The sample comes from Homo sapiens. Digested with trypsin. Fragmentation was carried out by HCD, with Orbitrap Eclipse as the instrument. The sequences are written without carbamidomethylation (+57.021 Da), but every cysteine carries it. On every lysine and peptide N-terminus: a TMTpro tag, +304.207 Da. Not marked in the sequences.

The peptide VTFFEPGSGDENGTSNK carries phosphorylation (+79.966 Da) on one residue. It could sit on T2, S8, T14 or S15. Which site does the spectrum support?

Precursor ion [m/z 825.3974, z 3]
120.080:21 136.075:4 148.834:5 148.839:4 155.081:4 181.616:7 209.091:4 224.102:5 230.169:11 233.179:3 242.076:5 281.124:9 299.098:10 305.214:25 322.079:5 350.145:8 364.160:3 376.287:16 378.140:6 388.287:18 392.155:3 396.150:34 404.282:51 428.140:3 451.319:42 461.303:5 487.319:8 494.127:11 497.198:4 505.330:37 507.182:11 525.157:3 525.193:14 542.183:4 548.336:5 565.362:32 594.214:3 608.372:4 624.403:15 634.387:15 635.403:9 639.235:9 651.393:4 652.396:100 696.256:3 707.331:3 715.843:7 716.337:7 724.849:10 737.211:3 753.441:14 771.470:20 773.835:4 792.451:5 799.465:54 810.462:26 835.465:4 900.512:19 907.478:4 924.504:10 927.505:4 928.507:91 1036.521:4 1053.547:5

Assigned site S8: VTFFEPGS[+79.9663]GDENGTSNK. On the basis of b2 at 505.330, b4 at 799.465 and b5 at 928.507, the site that fits is S8, not T2. A fit to y4 at 753.441, y5 at 810.462 and y6 at 924.504 is obtained with S8 and not with T14. The site that agrees with y4 at 753.441, y5 at 810.462 and y6 at 924.504 is S8 and not S15.

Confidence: 99%
Interpreted peaks: 120.080 (immonium F), 155.081 (internal PG), 305.214 (cleaved tag), 322.079 (internal PGS[+79.9663]), 376.287 (a1), 404.282 (b1), 451.319 (y1), 487.319 (b2-H2O), 494.127 (internal PGS[+79.9663]GD), 505.330 (b2), 548.336 (y2-NH3), 565.362 (y2), 624.403 (a3), 634.387 (b3-H2O), 652.396 (b3), 724.849 (y12-H3PO4++), 753.441 (y4), 771.470 (a4), 773.835 (y12++), 792.451 (y5-H2O), 799.465 (b4), 810.462 (y5), 900.512 (a5), 907.478 (y6-NH3), 924.504 (y6), 928.507 (b5), 1036.521 (y7-NH3), 1053.547 (y7)